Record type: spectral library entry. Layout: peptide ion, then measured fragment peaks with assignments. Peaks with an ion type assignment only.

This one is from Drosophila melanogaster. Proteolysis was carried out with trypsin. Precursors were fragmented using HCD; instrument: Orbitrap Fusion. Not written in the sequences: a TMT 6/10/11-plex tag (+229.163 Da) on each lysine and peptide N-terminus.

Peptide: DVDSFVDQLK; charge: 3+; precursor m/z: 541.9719
m/z 120.08 intensité 42 [imm. F]
m/z 187.11 intensité 1 [internal-VD-CO]
m/z 207.11 intensité 2 [internal-SF-CO]
m/z 215.10 intensité 4 [internal-VD]
m/z 230.17 intensité 24 [whole tag]
m/z 235.11 intensité 1 [internal-SF]
m/z 244.09 intensité 9 [internal-DQ]
m/z 343.16 intensité 2 [internal-VDQ]
m/z 345.20 intensité 10 [b1]
m/z 359.25 intensité 2 [y1-NH3]
m/z 376.28 intensité 100 [y1]
m/z 416.27 intensité 3 [a2]
m/z 444.27 intensité 8 [b2]
m/z 489.36 intensité 48 [y2]
m/z 559.29 intensité 43 [b3]
m/z 599.41 intensité 2 [y3-H2O]
m/z 600.39 intensité 20 [y3-NH3]
m/z 617.42 intensité 16 [y3]
m/z 618.33 intensité 7 [a4]
m/z 628.31 intensité 26 [b4-H2O]
m/z 646.32 intensité 71 [b4]
m/z 714.44 intensité 2 [y4-H2O]
m/z 715.42 intensité 3 [y4-NH3]
m/z 732.45 intensité 27 [y4]
m/z 765.40 intensité 29 [a5]
m/z 775.38 intensité 15 [b5-H2O]
m/z 793.39 intensité 57 [b5]
m/z 831.51 intensité 2 [y5]
m/z 864.47 intensité 2 [a6]
m/z 892.46 intensité 7 [b6]
m/z 1007.49 intensité 9 [b7]
m/z 1008.49 intensité 10 [b7 isotope]
m/z 1135.55 intensité 1 [b8]
P(correct): 0.99